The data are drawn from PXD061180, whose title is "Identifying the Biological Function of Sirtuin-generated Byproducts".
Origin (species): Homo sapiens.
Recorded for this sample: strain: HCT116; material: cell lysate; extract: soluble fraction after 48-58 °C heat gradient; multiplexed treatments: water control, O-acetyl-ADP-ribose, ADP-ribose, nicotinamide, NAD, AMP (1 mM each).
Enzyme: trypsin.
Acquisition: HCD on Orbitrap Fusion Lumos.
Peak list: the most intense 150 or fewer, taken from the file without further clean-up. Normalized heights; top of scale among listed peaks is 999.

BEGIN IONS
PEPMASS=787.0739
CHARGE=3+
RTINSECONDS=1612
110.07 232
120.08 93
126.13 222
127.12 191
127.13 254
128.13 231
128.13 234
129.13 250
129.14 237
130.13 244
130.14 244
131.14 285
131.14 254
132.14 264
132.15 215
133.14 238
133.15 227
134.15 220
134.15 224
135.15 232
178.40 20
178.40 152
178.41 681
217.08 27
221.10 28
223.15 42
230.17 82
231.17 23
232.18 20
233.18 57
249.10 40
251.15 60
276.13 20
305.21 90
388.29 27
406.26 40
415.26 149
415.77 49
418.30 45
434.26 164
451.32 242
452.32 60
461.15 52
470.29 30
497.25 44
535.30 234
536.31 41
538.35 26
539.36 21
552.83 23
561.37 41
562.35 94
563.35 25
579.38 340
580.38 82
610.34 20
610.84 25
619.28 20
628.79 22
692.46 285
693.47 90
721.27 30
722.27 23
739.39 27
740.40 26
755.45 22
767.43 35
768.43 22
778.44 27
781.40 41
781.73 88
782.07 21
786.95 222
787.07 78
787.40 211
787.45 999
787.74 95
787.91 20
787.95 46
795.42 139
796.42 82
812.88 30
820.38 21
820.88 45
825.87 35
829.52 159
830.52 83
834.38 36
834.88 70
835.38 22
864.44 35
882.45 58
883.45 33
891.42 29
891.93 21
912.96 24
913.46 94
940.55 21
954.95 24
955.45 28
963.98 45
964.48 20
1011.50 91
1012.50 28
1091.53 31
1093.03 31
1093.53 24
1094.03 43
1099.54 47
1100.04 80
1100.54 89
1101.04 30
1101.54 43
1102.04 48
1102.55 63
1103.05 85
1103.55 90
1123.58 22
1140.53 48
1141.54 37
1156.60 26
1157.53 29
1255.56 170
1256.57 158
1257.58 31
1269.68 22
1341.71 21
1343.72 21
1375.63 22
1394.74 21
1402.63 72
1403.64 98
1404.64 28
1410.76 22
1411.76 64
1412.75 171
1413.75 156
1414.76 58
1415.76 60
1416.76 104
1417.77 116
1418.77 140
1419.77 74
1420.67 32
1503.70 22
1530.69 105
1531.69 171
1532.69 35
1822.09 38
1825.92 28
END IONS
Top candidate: [+304.2071]-ETPYSEEDFQHLQK[+304.2071] (confidence 0.99)
PTMs: a TMTpro tag on the N-terminus and a TMTpro tag on K14; Error: +0.4 ppm; Intensity explained: 66%; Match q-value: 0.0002; Protein match: Protein MIS12 homolog (MIS12, Q9H081); Residues: 106-119; Species: Homo sapiens; Measured neutral mass: 2358.200 Da
Explained peaks: imm. H at 110.07 | imm. F at 120.08 | reporter ion at 126.13 | reporter ion at 127.12 | reporter ion at 127.13 | reporter ion at 128.13 | reporter ion at 128.13 | reporter ion at 129.13 | reporter ion at 129.14 | reporter ion at 130.13 | reporter ion at 130.14 | reporter ion at 131.14 | reporter ion at 131.14 | reporter ion at 132.14 | reporter ion at 132.15 | reporter ion at 133.14 | reporter ion at 133.15 | reporter ion at 134.15 | reporter ion at 134.15 | reporter ion at 135.15 | int(SE) at 217.08 | int(HL-CO) at 223.15 | int(HL) at 251.15 | int(FQ) at 276.13 | whole tag at 305.21 | a1 at 406.26 | y4^2 at 415.26 | y4^2 M+1 at 415.77 | b1 at 434.26 | y1 at 451.32 | y1 M+1 at 452.32 | int(SEED) at 461.15 | b2 at 535.30 | b2 M+1 at 536.31 | y6^2 at 552.83 | y2-H2O at 561.37 | y2-NH3 at 562.35 | y2-NH3 M+1 at 563.35 | y2 at 579.38 | y2 M+1 at 580.38 | y7^2 at 610.34 | y7^2 M+1 at 610.84 | y3 at 692.46 | y3 M+1 at 693.47 | int(PYSEED) at 721.27 | int(PYSEED) M+1 at 722.27 | y9^2 at 739.39 | a4 at 767.43 | a4 M+1 at 768.43 | prec-NH3^3 at 781.40 | prec-NH3^3 M+1 at 781.73 | prec-NH3^3 M+2 at 782.07 | prec^3 at 787.07 | prec^3 M+1 at 787.40 | prec^3 M+2 at 787.74 | b4 at 795.42 | b4 M+1 at 796.42 | b11-NH3^2 at 825.87 | y4 at 829.52 | y4 M+1 at 830.52 | b11^2 at 834.38 | b11^2 M+1 at 834.88 | b11^2 M+2 at 835.38 | y11^2 at 864.44 | b5 at 882.45 | b5 M+1 at 883.45 | y12^2 at 912.96 | y5-NH3 at 940.55 | b13^2 at 954.95 | b13^2 M+1 at 955.45 | b6 at 1011.50 | b6 M+1 at 1012.50 | b7 at 1140.53 | b7 M+1 at 1141.54 | b8 at 1255.56 | b8 M+1 at 1256.57 | b8 M+2 at 1257.58 | b9 at 1402.63 | b9 M+1 at 1403.64 | b9 M+2 at 1404.64 | b10 at 1530.69 | b10 M+1 at 1531.69 | b10 M+2 at 1532.69